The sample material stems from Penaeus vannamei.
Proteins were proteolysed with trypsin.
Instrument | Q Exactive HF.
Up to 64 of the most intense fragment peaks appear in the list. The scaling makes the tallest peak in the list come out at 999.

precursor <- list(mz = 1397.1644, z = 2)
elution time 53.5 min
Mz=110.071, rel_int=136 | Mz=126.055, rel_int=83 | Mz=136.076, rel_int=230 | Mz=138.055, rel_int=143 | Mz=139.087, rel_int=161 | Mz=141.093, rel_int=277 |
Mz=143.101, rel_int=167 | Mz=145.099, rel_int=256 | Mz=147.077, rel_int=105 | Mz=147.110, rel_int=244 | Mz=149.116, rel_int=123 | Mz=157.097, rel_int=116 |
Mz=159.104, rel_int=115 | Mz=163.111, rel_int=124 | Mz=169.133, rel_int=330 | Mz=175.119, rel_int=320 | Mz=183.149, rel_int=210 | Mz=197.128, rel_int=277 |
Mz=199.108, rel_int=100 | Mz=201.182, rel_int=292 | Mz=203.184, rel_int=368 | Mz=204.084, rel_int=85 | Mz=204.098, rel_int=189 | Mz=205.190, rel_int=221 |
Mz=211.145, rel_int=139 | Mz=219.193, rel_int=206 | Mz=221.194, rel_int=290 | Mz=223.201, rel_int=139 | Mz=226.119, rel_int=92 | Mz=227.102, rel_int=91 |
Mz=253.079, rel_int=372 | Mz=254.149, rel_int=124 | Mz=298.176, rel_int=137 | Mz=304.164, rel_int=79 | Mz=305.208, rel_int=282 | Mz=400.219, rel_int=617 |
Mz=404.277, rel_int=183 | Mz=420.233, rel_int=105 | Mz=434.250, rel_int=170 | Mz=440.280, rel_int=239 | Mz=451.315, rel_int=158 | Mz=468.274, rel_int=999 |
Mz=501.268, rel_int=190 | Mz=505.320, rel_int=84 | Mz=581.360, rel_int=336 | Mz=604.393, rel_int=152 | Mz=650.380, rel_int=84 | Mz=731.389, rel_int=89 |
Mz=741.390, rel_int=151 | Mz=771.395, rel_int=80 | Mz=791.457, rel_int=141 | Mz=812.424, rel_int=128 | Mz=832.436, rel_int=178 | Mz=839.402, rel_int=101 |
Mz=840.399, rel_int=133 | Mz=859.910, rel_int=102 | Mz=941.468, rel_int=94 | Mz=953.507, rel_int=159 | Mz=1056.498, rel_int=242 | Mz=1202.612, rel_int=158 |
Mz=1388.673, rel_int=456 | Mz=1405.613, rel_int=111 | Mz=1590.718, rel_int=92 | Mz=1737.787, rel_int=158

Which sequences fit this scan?
(+304.21)-YIC(+57.02)AEDFSDGEGALETWQLER [0.90]

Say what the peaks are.
175.119 (y1); 304.164 (y2); 731.389 (y5); 832.436 (y6); 1202.612 (y10); 1388.673 (y12); 1590.718 (y14); 1737.787 (y15); 468.274 (b1); 581.360 (b2); 741.390 (b3); 812.424 (b4); 941.468 (b5); 1056.498 (b6); 1405.613 (b9); 400.219 (y3-NH3); 440.280 (a1); 136.076 (immonium Y)